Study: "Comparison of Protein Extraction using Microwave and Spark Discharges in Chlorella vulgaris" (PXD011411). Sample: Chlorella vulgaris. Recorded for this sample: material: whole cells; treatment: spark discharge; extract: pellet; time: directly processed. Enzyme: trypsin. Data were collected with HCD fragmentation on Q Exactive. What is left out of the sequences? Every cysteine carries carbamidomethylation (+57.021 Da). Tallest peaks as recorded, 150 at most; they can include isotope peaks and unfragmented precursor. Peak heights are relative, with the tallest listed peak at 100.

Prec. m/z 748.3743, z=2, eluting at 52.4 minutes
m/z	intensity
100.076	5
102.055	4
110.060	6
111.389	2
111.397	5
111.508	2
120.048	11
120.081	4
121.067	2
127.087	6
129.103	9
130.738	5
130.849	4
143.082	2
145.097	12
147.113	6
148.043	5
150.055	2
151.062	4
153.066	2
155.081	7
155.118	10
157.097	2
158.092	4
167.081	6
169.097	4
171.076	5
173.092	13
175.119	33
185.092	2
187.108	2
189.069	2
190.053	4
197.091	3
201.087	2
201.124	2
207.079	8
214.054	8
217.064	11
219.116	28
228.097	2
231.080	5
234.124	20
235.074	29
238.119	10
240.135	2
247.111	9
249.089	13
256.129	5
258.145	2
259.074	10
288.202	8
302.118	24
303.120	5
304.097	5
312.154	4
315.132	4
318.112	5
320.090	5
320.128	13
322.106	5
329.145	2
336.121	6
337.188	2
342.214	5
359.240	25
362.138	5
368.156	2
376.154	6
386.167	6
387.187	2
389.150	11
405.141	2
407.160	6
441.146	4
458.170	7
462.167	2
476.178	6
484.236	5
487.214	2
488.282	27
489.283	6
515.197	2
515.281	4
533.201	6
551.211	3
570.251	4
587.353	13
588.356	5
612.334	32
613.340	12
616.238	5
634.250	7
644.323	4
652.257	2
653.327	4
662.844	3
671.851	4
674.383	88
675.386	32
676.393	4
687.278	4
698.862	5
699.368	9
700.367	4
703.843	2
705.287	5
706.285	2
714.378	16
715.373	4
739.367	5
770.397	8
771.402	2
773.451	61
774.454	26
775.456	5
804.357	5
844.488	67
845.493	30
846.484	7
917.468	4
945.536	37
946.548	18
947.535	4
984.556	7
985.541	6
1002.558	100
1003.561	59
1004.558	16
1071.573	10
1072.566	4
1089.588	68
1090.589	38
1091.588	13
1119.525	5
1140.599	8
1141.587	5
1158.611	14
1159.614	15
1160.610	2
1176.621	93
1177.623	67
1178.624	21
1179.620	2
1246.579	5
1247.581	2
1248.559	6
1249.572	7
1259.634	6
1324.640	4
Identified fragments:
y10: 1002.56
y12: 1176.62
y6: 674.38
y11: 1089.59
y8: 844.49
y12 M+1: 1177.62
y7: 773.45
y10 M+1: 1003.56
y11 M+1: 1090.59
y9: 945.54
y1: 175.12
y6 M+1: 675.39
y8 M+1: 845.49
internal M[+15.9949]S: 235.07
y4: 488.28
y7 M+1: 774.45
y3: 359.24
b3-H2O: 302.12
y12 M+2: 1178.62
y10 M+2: 1004.56
y12-H2O M+1: 1159.61
y12-H2O: 1158.61
b3: 320.13
y5: 587.35
b2: 173.09
internal TM[+15.9949]: 249.09
y11 M+2: 1091.59
a2: 145.10
internal M[+15.9949]S-H2O: 217.06
b4-H2O: 389.15
y11-H2O: 1071.57
y2: 288.20
internal M[+15.9949]S-CO: 207.08
b2-H2O: 155.08
b7-H2O: 634.25
y4 M+1: 489.28
b5-H2O: 476.18
b4: 407.16
b6-H2O: 533.20
internal TM[+15.9949]S: 336.12
precursor-H2O^2: 739.37
b8-H2O: 705.29
b3-H2O M+1: 303.12
y5 M+1: 588.36
internal M[+15.9949]SS-H2O: 304.10
b9-H2O: 804.36
y7 M+2: 775.46
internal M[+15.9949]SS: 322.11
internal TM[+15.9949]-H2O: 231.08
y3-NH3: 342.21
b3-CH4SO: 256.13
internal TM[+15.9949]S-H2O: 318.11
y13-H2O^2: 653.33
internal VS-H2O: 169.10
y6 M+2: 676.39
y1-NH3: 158.09
imm. E: 102.06
b6: 551.21
internal EA: 201.09
y12-H2O M+2: 1160.61
internal VS: 187.11
y14-H2O^2: 703.84
y12 M+3: 1179.62
internal AVS-H2O: 240.14
b6-CH4SO: 487.21
internal AVS: 258.15
internal SVEA: 387.19
b7: 652.26
b8-H2O M+1: 706.29
Proposed peptides:
1. ATM[+15.9949]SSGTAVSVEALR (99%)
Calculated monoisotopic mass: 1494.7348 Da
Error: -0.5 ppm
Cleavages seen: 13 of 14
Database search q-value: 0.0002
Protein's organism: Chlorella vulgaris
Measured neutral mass: 1494.734 Da